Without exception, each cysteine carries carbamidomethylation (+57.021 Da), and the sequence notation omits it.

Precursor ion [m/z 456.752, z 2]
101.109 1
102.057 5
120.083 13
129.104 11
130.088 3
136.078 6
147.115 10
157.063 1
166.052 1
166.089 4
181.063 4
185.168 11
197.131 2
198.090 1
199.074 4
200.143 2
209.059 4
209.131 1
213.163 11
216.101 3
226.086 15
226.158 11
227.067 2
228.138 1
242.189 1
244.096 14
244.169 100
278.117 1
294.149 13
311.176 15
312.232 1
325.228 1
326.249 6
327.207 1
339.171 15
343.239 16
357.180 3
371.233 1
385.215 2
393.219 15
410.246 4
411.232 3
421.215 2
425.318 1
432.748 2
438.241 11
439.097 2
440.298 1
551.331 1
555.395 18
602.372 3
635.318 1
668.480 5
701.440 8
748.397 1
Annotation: 166.089: y1 +F, 242.189: b2 +IK, 371.233: b3 +E, 343.239: a3, 101.109: K immonium, 120.083: F immonium, 136.078: Y immonium
Plausible peptides:
1. IKEVYNF (confidence 80%)

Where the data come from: Sample details: material: bacterial cells; medium: meat simulation medium; time: exponential growth phase. The peptides come from proteins digested with trypsin. Fragmentation: HCD; instrument: Q Exactive HF-X.